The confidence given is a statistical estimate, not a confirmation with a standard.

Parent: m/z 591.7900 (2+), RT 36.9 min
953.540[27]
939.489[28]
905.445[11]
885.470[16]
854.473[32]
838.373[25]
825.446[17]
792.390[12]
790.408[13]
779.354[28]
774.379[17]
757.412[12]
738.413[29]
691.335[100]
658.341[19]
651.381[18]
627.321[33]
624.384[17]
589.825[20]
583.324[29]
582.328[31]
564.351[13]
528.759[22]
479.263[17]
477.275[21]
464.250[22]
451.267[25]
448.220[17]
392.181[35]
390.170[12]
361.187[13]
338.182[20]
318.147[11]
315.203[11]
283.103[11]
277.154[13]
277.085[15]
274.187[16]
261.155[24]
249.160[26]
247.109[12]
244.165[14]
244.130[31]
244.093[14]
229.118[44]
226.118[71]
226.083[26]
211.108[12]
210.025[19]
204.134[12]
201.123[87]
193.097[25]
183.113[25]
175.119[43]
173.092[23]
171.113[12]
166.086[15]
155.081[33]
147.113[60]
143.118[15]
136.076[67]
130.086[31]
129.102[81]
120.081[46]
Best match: ENGGSSSILYR (99%)
Modifications: none | Molecular formula: C49H79N15O19 | Mass error: -1.9 ppm | Share of listed intensity explained: 18% | Bond coverage: 8 of 10 | Stretches of unproven order: E1-N2
Assignments:
136.08 → imm Y
175.12 → y1
226.08 → b2-H2O
244.09 → b2
283.10 → b3-H2O
338.18 → y2
451.27 → y3
564.35 → y4
651.38 → y5
738.41 → y6
825.45 → y7
939.49 → y9

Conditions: Species sampled: Homo sapiens. The sample: strain: SUM159; material: cancer cells; resistance: MZ1-resistant; extract: total proteome. The digestion used trypsin. Peptide fragmentation: HCD.